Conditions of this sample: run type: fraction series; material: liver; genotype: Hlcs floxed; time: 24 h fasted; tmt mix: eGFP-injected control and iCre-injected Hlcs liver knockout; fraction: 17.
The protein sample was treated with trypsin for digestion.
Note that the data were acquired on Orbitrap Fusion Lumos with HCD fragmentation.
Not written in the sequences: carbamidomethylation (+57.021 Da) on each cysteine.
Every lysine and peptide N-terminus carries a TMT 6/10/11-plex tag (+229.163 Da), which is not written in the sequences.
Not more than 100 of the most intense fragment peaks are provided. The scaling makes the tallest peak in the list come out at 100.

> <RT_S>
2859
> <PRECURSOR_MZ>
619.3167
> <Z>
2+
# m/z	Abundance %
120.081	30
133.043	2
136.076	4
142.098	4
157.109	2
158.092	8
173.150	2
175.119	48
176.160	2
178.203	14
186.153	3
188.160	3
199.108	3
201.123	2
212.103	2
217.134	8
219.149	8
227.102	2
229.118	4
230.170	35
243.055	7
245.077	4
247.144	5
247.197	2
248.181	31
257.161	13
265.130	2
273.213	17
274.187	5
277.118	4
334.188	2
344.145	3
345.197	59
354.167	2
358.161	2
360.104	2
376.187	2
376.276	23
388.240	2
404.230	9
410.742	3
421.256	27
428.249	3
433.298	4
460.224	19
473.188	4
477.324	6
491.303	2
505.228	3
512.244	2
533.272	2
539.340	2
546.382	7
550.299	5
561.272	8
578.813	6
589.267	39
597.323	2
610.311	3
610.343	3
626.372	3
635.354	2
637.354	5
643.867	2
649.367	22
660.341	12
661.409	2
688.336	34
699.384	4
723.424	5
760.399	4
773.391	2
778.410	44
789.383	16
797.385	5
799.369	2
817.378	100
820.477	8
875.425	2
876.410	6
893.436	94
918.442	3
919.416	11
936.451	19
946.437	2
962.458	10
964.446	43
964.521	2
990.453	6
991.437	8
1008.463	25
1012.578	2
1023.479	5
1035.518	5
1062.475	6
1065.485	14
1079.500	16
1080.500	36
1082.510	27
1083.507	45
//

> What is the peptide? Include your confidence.
N[Deamidated]DEVEFVR, 0.99

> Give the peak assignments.
175.12: y(1), 274.19: y(2), 421.26: y(3), 550.30: y(4), 649.37: y(5), 778.41: y(6), 893.44: y(7), 345.20: b(1), 460.22: b(2), 589.27: b(3), 688.34: b(4), 817.38: b(5), 964.45: b(6), 157.11: y(1)-H2O, 158.09: y(1)-NH3, 257.16: y(2)-NH3, 404.23: y(3)-NH3, 533.27: y(4)-NH3, 760.40: y(6)-H2O, 875.43: y(7)-H2O, 876.41: y(7)-NH3, 799.37: b(5)-H2O, 946.44: b(6)-H2O, 561.27: a(3), 660.34: a(4), 789.38: a(5), 936.45: a(6), 610.31: prec-H2O 2+, 201.12: int. EV-CO, 219.15: int. FV-CO, 229.12: int. EV, 245.08: int. DE, 247.14: int. FV, 277.12: int. EF, 344.15: int. DEV, 358.16: int. EVE, 376.19: int. VEF, 473.19: int. DEVE, 505.23: int. EVEF, 120.08: Imm-F, 230.17: whole tag

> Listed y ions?
y1, y2, y3, y4, y5, y6 and y7.

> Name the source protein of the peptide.
Uricase (Uox, P25688), residues 11 to 18.

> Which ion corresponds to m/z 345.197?
m/z 345.197 is identified as b(1), representing the first residue (N), charge 1+.